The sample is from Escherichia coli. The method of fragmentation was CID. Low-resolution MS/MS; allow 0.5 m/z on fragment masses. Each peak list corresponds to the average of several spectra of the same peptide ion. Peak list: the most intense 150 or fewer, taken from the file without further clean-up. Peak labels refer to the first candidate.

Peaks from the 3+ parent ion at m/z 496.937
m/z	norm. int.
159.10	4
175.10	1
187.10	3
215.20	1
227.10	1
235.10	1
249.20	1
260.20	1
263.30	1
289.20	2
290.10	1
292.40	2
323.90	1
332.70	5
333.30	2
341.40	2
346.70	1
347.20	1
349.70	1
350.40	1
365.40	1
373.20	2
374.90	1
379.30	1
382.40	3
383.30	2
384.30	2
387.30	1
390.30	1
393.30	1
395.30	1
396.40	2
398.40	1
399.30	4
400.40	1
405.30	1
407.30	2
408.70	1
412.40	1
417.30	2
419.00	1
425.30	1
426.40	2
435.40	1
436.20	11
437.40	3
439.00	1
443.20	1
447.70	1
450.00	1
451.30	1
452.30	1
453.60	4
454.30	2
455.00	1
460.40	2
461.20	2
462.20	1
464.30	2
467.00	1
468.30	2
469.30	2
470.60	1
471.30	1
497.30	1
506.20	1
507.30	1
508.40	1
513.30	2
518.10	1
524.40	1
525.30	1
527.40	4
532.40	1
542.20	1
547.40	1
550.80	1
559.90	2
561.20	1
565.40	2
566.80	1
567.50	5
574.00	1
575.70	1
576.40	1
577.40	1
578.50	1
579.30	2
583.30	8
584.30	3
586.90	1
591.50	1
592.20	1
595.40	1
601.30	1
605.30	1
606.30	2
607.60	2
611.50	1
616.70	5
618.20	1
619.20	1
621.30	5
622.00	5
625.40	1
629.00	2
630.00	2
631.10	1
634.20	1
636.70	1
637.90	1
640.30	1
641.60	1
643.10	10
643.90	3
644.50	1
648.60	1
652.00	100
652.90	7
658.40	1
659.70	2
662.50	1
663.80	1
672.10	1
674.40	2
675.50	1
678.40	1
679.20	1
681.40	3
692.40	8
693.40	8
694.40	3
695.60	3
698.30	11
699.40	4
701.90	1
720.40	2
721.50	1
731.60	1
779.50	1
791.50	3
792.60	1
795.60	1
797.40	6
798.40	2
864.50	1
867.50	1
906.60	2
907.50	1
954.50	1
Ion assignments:
159.10  a2+
187.10  b2+
289.20  y2+
396.40  b8++
399.30  y6++
436.20  y3+
437.40  y3+ 13C
527.40  b10++
583.30  y4+
584.30  y4+ 13C
643.10  y11-H2O++
652.00  y11++
674.40  b7-H2O+
675.50  b7-H2O+ 13C
692.40  b7+
698.30  y5+
699.40  y5+ 13C
791.50  b8+
792.60  b8+ 13C
797.40  y6+
798.40  y6+ 13C
Suggested sequence: SVALHAIVDFFNR, high, 99%
Modified residues: none; Molecular formula: C69H105N19O18; Theoretical neutral mass: 1487.7885 Da; Species: Escherichia coli; Order not fixed by the main ion series: S1-V2, A3-I7, N12-R13